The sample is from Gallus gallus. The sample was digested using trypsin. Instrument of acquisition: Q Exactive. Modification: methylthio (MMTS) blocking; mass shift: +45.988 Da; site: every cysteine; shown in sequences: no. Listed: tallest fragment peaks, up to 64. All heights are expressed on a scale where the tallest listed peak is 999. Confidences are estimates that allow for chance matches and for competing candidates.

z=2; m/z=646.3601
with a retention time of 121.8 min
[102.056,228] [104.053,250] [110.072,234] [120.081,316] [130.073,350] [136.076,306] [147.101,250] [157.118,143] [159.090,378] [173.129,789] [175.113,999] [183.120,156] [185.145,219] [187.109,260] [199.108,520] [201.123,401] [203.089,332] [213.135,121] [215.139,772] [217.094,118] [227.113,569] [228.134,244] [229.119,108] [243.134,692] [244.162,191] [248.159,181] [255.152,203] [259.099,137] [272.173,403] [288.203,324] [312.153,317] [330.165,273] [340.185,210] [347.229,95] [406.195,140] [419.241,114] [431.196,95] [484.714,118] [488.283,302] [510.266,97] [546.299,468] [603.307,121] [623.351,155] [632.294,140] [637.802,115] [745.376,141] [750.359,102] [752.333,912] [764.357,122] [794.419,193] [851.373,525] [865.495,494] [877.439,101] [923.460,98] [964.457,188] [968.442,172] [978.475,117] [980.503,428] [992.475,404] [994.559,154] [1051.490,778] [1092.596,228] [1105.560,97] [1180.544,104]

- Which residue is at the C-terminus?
  K (lysine).

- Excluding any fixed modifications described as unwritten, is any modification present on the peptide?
  No, none.

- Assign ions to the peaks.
  y2 (248.16) | y3 (347.23) | y7 (865.50) | y8 (994.56) | y9^2 (546.30) | b2 (201.12) | a2 (173.13) | Imm-E (102.06) | Imm-Y (136.08)

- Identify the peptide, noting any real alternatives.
  SLPELYEIVTK
Confidence: very strong

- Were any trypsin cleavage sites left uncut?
  None present.

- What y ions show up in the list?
  y2, y3, y7, y8 and y9.

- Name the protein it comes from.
  Alpha-L-fucosidase (FUCA2, E1BS94), residues 198 to 208.